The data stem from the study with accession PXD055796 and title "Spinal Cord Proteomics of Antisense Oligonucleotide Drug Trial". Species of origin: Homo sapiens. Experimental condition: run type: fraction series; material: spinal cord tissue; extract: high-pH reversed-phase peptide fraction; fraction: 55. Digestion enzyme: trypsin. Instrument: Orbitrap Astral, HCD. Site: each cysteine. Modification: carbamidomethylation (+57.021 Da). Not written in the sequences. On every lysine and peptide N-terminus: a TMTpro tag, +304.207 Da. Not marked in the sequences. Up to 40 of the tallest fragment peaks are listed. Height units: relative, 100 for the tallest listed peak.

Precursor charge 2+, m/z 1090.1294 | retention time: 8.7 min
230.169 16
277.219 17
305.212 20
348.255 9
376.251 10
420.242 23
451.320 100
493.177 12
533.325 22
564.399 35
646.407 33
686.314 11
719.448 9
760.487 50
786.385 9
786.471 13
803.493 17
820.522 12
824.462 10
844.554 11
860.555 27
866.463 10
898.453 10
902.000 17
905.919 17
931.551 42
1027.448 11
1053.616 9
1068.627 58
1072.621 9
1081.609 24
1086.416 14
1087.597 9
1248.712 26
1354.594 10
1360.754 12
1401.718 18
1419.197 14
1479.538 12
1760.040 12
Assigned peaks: [(451.320, "y1"), (564.399, "y2"), (1248.712, "y8"), (420.242, "b1"), (533.325, "b2"), (646.407, "b3"), (803.493, "b4"), (931.551, "b5"), (786.471, "b4-NH3"), (1081.609, "parent-NH3^2"), (305.212, "cleaved tag")]
Best candidate: DIIR(+0.98)QPSEEEIIK (very likely, 90%)
Mods: citrullination on R4; Elemental formula: C84[13C]14H165N19[15N]4O31; Explained intensity: 44%; From protein: Astrocytic phosphoprotein PEA-15 (PEA15, Q15121); Neutral mass: 2178.244 Da; Order taken from the database: P6-I11